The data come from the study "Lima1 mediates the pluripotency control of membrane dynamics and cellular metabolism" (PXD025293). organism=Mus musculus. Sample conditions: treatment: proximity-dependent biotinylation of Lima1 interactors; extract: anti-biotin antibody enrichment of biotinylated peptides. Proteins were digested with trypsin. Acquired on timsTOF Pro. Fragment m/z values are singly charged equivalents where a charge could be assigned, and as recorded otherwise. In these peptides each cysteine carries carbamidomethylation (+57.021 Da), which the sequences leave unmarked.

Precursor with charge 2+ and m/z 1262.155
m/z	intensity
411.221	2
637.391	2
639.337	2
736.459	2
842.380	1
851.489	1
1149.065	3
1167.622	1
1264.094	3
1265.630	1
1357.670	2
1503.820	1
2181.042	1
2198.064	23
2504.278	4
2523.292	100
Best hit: LLVPVDVDTNTPCYALIEVTYK [high]
Chemical formula: C115H183N25O36S
Matched intensity: 92%
Protein match: Anaphase-promoting complex subunit 1 (Anapc1, P53995)
Taxon: Mus musculus
Measured neutral mass: 2522.295 Da
Peak annotations:
m/z 411.221: y3
m/z 637.391: b6
m/z 639.337: y5
m/z 736.459: b7
m/z 851.489: b8
m/z 1149.065: y20++
m/z 1167.622: b11
m/z 2181.042: y19-NH3
m/z 2198.064: y19
m/z 2523.292: precursor